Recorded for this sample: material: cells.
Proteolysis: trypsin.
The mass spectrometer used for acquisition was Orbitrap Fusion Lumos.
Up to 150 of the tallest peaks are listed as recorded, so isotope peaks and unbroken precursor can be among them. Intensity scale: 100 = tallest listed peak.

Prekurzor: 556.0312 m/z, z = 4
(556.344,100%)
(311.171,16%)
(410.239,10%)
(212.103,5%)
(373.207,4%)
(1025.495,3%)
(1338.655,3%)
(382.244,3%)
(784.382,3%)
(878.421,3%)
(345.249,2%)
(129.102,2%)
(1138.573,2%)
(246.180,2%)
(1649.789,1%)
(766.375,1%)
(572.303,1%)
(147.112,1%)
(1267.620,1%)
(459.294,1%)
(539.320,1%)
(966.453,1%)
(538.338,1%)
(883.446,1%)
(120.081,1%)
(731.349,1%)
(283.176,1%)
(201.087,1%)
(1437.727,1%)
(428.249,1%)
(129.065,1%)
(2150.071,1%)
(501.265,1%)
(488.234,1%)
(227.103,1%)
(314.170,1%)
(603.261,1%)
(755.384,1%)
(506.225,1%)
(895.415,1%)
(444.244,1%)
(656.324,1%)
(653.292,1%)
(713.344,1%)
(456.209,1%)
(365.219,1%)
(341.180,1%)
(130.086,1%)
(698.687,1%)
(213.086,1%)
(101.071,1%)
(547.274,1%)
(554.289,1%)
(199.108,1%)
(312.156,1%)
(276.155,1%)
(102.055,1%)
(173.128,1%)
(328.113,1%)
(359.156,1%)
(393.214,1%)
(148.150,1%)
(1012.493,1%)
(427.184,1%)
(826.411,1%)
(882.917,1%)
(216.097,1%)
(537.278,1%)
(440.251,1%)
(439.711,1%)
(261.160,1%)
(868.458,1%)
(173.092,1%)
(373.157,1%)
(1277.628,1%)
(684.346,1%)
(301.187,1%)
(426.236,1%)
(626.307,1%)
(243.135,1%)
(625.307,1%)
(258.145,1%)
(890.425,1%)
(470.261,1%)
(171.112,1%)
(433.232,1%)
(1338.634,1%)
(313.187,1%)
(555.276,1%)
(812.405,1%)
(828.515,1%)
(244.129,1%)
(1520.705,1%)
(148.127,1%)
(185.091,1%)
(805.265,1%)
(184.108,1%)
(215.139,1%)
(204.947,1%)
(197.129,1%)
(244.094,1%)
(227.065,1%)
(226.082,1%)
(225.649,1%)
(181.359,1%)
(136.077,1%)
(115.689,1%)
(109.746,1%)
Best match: AGSLKDPDVAELFFKDDPEK
Est. probability: 99%
Runners-up: none
Mods: none
Monoisotopic mass: 2220.0950 Da
Precursor error: +0.3 ppm
Cleavages seen: 17 of 19
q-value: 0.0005
Measured neutral mass: 2220.096 Da
Ions assigned: 147.112 -> y1 +K, 276.155 -> y2 +E, 373.207 -> y3 +P, 488.234 -> y4 +D, 603.261 -> y5 +D, 731.349 -> y6 +K, 878.421 -> y7 +F, 439.711 -> y7++, 1025.495 -> y8 +F, 1138.573 -> y9 +L, 1267.620 -> y10 +E, 1338.655 -> y11 +A, 1437.727 -> y12 +V, 1649.789 -> y14 +PD, 882.917 -> y15++ +D, 2150.071 -> y19, 129.065 -> b2 +AG, 216.097 -> b3 +S, 572.303 -> b6 +LKD, 784.382 -> b8 +PD, 883.446 -> b9 +V, 129.102 -> y1-H2O, 130.086 -> y1-NH3, 258.145 -> y2-H2O, 713.344 -> y6-H2O, 625.307 -> y10-H2O++, 311.171 -> b4-H2O, 440.251 -> b5-NH3, 554.289 -> b6-H2O, 766.375 -> b8-H2O, 101.071 -> a2, 171.112 -> internal VA, 173.092 -> internal AE-CO, 185.091 -> internal DP-CO, 199.108 -> internal PE-CO, 201.087 -> internal AE, 213.086 -> internal DP, 215.139 -> internal EL-CO, 227.103 -> internal PE, 243.135 -> internal EL, 244.129 -> internal KD, 261.160 -> internal LF, 312.156 -> internal PDV, 314.170 -> internal AEL, 328.113 -> internal DPD, 341.180 -> internal KDP, 359.156 -> internal KDD, 427.184 -> internal DPDV, 444.244 -> internal SLKD, 456.209 -> internal KDPD, 506.225 -> internal FKDD, 102.055 -> Imm-E, 120.081 -> Imm-F